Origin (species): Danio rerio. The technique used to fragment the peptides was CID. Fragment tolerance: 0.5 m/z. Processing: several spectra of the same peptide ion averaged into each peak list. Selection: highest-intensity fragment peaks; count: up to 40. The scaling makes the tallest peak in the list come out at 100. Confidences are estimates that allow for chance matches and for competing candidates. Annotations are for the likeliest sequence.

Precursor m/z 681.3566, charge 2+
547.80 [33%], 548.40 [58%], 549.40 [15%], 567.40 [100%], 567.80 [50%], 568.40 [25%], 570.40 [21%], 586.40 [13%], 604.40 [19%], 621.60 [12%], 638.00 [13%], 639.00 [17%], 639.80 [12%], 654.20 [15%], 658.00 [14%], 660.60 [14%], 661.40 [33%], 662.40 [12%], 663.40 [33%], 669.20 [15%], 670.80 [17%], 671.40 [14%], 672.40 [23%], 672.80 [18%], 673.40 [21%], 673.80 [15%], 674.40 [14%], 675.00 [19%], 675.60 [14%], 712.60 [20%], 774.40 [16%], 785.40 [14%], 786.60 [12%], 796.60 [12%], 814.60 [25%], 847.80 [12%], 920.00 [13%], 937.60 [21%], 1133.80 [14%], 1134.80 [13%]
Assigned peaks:
- 548.40: y5
- 549.40: y5 isotope
- 567.40: y10(2+)
- 570.40: b5-H2O
- 661.40: y6
- 662.40: y6 isotope
- 672.40: precursor-H2O(2+)
- 774.40: y7
- 796.60: b7-H2O
- 814.60: b7
- 937.60: y8
- 1133.80: y10
- 1134.80: y10 isotope
Putative peptide: EVPVYLIGDSNR - probable
Formula: C60H96N16O20
Calculated monoisotopic mass: 1360.6987 Da
Matched intensity: 43%
Cleavages seen: 5 of 11
Residues the ladder does not order: E1-V2, P3-V4, G8-R12